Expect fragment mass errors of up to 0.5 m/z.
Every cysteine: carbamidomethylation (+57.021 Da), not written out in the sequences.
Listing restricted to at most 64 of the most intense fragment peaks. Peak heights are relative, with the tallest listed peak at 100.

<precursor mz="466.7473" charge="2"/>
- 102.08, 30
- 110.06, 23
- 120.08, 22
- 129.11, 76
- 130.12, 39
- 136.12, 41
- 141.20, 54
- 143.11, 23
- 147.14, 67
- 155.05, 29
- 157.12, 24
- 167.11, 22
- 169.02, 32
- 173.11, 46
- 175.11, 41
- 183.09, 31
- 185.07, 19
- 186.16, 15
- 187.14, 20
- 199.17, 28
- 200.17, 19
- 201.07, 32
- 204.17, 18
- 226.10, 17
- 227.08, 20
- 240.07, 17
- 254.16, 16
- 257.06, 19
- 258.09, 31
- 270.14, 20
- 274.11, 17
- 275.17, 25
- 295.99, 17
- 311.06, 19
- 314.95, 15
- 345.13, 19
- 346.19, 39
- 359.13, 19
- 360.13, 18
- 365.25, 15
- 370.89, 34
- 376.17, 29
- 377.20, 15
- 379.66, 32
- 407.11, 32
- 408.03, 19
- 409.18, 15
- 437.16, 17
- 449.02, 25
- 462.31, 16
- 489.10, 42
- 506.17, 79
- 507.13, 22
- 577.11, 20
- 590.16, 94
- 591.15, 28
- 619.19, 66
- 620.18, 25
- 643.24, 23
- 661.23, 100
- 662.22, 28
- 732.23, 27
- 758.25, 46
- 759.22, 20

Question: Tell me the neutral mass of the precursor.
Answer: 931.480 Da, from (m/z − 1.00728) × 2.

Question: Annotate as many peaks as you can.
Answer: 147.14 = y(1) +K, 275.17 = y(2) +Q, 346.19 = y(3) +A, 506.17 = y(4) +C, 619.19 = y(5) +L, 201.07 = b(2) +EA, 129.11 = y(1)-H2O, 183.09 = b(2)-H2O, 102.08 = a(1), 173.11 = a(2), 507.13 = y(4) iso1, 620.18 = y(5) iso1

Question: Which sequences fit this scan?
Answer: EALLCAQK
Est. probability: 99%
Close rivals: none

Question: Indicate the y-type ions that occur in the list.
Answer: y1, y2, y3, y4 and y5.

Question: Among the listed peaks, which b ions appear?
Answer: b2.

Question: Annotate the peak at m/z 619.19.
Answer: At m/z 619.19 the ion is y(5), which denotes the last 5 residues (LCAQK), charge 1+.